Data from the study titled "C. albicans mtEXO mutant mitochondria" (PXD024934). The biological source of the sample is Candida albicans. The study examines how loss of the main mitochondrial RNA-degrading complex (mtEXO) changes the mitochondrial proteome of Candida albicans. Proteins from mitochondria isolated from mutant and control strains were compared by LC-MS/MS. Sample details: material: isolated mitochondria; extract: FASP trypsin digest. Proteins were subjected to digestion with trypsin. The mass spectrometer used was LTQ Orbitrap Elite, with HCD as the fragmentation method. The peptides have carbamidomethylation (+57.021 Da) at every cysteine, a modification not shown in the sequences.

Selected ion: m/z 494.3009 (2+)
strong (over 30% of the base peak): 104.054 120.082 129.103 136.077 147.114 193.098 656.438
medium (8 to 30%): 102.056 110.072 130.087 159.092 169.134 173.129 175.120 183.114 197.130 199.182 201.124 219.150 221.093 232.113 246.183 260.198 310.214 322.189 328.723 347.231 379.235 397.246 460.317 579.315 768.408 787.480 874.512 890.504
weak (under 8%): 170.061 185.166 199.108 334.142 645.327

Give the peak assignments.
y1 +K = 147.114 | y2 +I = 260.198 | y3 +S = 347.231 | y4 +I = 460.317 | y6 +PV = 656.438 | y6^2+ = 328.723 | y7 +M = 787.480 | y8 +S = 874.512 | b2 +IS = 201.124 | y1-H2O = 129.103 | y1-NH3 = 130.087 | b2-H2O = 183.114 | a2 = 173.129 | int. PVI = 310.214 | int. PVIS = 397.246 | imm(M) = 104.054

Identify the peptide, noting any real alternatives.
1) ISMPVISIK (confident, 99%)

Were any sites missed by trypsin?
No missed sites.

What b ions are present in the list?
b2.

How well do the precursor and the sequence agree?
The calculated m/z is 494.2990, so the error is +3.9 ppm.

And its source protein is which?
Pex8p (PEX8, A0A1D8PJT4), residues 123 to 131.